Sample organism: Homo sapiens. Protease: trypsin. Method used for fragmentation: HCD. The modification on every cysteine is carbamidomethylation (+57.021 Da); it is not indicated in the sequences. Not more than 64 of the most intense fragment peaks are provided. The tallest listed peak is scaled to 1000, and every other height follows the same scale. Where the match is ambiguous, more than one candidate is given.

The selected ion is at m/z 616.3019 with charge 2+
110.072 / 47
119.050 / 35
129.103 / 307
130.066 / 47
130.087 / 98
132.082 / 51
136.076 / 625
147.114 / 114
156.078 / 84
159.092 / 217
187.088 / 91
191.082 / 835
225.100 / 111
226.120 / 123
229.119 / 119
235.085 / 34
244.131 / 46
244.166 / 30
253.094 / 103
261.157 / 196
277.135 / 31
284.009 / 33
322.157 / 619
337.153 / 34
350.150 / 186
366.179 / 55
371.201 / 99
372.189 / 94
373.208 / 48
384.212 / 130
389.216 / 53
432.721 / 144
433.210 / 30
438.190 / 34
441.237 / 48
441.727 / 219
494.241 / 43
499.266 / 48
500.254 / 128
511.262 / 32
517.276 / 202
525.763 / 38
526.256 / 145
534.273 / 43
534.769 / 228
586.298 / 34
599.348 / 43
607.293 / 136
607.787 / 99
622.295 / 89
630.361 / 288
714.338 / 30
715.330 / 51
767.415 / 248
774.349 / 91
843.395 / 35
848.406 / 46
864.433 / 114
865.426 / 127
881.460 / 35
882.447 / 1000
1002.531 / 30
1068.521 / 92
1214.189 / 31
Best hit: YWN(deam)HLQQNK [confident]
Matched intensity: 70% | Bonds covered: 8 of 8 | Protein match: Beta-1,3-galactosyltransferase 2 (B3GALT2, O43825) | Location: 393-401 | Observed mass: 1230.589 Da
What each peak is: 147.114 (y1), 261.157 (y2), 389.216 (y3), 517.276 (y4), 630.361 (y5), 767.415 (y6), 384.212 (y6^2), 882.447 (y7), 441.727 (y7^2), 1068.521 (y8), 534.769 (y8^2), 350.150 (b2), 715.330 (b5), 843.395 (b6), 129.103 (y1-18), 130.087 (y1-17), 244.131 (y2-17), 372.189 (y3-17), 499.266 (y4-18), 500.254 (y4-17), 865.426 (y7-17), 433.210 (y7-17^2), 526.256 (y8-17^2), 322.157 (a2), 607.293 (precursor-18^2), 607.787 (precursor-17^2), 225.100 (internal N(deam)H-28), 253.094 (internal N(deam)H), 366.179 (internal N(deam)HL), 494.241 (internal N(deam)HLQ), 110.072 (H immonium), 136.076 (Y immonium), 159.092 (W immonium)